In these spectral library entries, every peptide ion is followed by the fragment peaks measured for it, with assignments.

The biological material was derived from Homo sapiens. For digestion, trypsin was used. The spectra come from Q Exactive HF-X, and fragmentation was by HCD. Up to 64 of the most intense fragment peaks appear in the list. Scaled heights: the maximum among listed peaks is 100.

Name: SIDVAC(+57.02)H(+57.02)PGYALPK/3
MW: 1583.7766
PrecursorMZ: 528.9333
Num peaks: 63
101.107 1 immonium K
105.066 1
120.081 4
128.107 6
129.102 9 y1-H2O
130.085 1 y1-NH3
133.043 1 immonium C(cam)
136.076 2 immonium Y
139.050 1
147.113 7 y1
167.093 11
173.093 1
173.128 100 a2
187.108 10 internal DV-CO
201.123 11 b2
213.937 1
215.103 4 internal DV
225.123 2
226.155 9 y2-H2O
229.118 1 internal ID
244.165 45 y2
265.093 1
274.188 1
276.102 1
286.141 2 internal DVA
292.137 1
302.426 1
316.151 6 b3
355.119 3 internal C(+57.02)H(+57.02)
357.250 2 y3
364.167 2
389.182 3 internal PGYA
426.157 2 internal AC(+57.02)H(+57.02)
470.257 3 y8^2+
474.270 2
502.269 3 internal PGYAL
514.710 1
549.244 2
550.265 3
550.778 2
585.788 5 y10^2+
612.257 5
635.327 4 y11^2+
640.246 9
641.260 2
646.316 2
648.372 1 y6
692.837 13 y12^2+
696.349 1
743.289 2
745.424 12 y7
814.323 3
856.382 2
913.405 2
927.413 4
929.395 2
939.507 2 y8
957.389 3
1026.483 2
1028.427 13
1113.514 2
1141.510 14
1170.568 2 y10
Confidence: probable